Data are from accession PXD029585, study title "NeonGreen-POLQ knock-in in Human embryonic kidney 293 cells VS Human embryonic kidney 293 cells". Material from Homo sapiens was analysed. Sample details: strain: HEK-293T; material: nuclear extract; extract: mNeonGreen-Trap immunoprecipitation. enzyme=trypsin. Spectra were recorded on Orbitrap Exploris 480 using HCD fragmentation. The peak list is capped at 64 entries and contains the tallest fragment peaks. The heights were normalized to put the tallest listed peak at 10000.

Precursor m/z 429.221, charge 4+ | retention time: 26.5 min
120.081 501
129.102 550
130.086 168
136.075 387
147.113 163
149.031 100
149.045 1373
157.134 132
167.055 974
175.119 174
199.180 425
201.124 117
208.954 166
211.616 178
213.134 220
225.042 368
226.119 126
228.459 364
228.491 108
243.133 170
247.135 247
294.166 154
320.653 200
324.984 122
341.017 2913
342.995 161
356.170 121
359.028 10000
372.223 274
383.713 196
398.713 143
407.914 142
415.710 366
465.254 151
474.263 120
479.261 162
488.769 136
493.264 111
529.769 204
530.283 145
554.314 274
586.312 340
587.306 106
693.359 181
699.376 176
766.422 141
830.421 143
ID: RHQAM[Oxidation]AIAYFHPQK, probability 0.90
PTMs: oxidation on M5 | Chemical formula: C77H116N24O19S | Calculated mass: 1712.8569 Da | Explained intensity: 13% | Cleavages seen: 8 of 13 | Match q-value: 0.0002 | Protein: tRNA (uracil-5-)-methyltransferase homolog A (TRMT2A, Q8IZ69) | Position in protein: 323-336 | Organism: Homo sapiens
Peak labels:
120.081 501 imm. F
129.102 550 y1-18
130.086 168 y1-17
136.075 387 imm. Y
147.113 163 y1
149.031 100 ?
149.045 1373 ?
157.134 132 ?
167.055 974 ?
175.119 174 ?
199.180 425 ?
201.124 117 ?
208.954 166 ?
211.616 178 b3^2+
213.134 220 ?
225.042 368 ?
226.119 126 ?
228.459 364 ?
228.491 108 ?
243.133 170 ?
247.135 247 b4^2+
294.166 154 b2
320.653 200 b5^2+
324.984 122 ?
341.017 2913 ?
342.995 161 ?
356.170 121 b6^2+
359.028 10000 ?
372.223 274 y3
383.713 196 ?
398.713 143 ?
407.914 142 ?
415.710 366 ?
465.254 151 ?
474.263 120 ?
479.261 162 ?
488.769 136 ?
493.264 111 b4
529.769 204 b9^2+
530.283 145 ?
554.314 274 ?
586.312 340 ?
587.306 106 ?
693.359 181 ?
699.376 176 ?
766.422 141 ?
830.421 143 ?